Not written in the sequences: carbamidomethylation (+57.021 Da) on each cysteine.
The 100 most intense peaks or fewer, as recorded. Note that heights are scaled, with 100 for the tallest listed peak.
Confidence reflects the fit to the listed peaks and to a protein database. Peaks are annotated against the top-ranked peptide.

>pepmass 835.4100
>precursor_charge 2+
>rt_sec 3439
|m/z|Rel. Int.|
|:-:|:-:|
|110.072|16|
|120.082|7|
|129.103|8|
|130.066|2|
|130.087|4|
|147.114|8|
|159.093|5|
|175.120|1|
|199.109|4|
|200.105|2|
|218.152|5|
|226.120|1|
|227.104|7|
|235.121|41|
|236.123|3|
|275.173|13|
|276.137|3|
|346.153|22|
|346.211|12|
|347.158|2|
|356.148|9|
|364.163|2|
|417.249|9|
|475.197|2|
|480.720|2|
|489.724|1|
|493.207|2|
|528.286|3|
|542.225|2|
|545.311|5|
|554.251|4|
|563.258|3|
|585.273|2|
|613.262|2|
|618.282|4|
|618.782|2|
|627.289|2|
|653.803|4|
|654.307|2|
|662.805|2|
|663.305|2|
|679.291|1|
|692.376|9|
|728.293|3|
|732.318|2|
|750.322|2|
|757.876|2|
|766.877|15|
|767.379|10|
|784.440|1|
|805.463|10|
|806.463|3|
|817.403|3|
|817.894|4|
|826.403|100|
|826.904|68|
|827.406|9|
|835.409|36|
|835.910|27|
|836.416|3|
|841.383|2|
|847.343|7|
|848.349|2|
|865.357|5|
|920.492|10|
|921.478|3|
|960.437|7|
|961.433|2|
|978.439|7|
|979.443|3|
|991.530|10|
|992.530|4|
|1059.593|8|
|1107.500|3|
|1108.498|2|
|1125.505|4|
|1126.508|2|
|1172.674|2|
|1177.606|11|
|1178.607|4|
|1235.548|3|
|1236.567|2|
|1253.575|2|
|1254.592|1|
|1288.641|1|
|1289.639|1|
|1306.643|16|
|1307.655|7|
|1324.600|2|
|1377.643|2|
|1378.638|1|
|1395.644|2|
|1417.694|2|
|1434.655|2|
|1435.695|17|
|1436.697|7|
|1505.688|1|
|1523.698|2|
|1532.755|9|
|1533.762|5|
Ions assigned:
147.114  y1 +K
218.152  y2 +A
275.173  y3 +G
346.211  y4 +A
417.249  y5 +A
545.311  y6 +Q
692.376  y7 +F
805.463  y8 +L
920.492  y9 +D
991.530  y10 +A
1177.606  y11 +W
1306.643  y12 +E
1435.695  y13 +E
1532.755  y14 +P
766.877  y14^2
235.121  b2 +HP
364.163  b3 +E
493.207  b4 +E
679.291  b5 +W
750.322  b6 +A
865.357  b7 +D
978.439  b8 +L
489.724  b8^2
1125.505  b9 +F
563.258  b9^2
1253.575  b10 +Q
627.289  b10^2
1324.600  b11 +A
662.805  b11^2
1395.644  b12 +A
1523.698  b14 +GA
129.103  y1-18
130.087  y1-17
528.286  y6-17
1288.641  y12-18
1289.639  y12-17
1417.694  y13-18
757.876  y14-18^2
346.153  b3-18
475.197  b4-18
732.318  b6-18
847.343  b7-18
960.437  b8-18
480.720  b8-18^2
1107.500  b9-18
554.251  b9-18^2
1235.548  b10-18
618.282  b10-18^2
653.803  b11-18^2
1377.643  b12-18
1434.655  b13-18
1505.688  b14-18
826.403  p-18^2
835.409  p^2
199.109  int PE-28
200.105  int QA
227.104  int PE
276.137  int FQ
356.148  int PEE
542.225  int PEEW
613.262  int PEEWA
728.293  int PEEWAD
110.072  imm H
120.082  imm F
159.093  imm W
236.123  b2 M+1
347.158  b3-18 M+1
618.782  b10-18^2 M+1
654.307  b11-18^2 M+1
663.305  b11^2 M+1
767.379  y14^2 M+1
806.463  y8 M+1
826.904  p-18^2 M+1
827.406  p-18^2 M+2
835.910  p^2 M+1
836.416  p^2 M+2
848.349  b7-18 M+1
961.433  b8-18 M+1
979.443  b8 M+1
992.530  y10 M+1
1108.498  b9-18 M+1
1126.508  b9 M+1
1178.607  y11 M+1
1307.655  y12 M+1
1378.638  b12-18 M+1
1436.697  y13 M+1
1533.762  y14 M+1
Proposed peptide: HPEEWADLFQAAGAK
Conf.: 0.99
Mods: none
Chemical formula: C76H108N20O23
Precursor error: +9.5 ppm
Share of listed intensity explained: 96%
Cleavages seen: 14 of 14
Source protein: Tissue alpha-L-fucosidase (FUCA1, P04066)
Position in protein: 116-130
Precursor neutral mass: 1668.805 Da
Order not shown by the fragments: none

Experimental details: Species: Homo sapiens. Frag. method: HCD.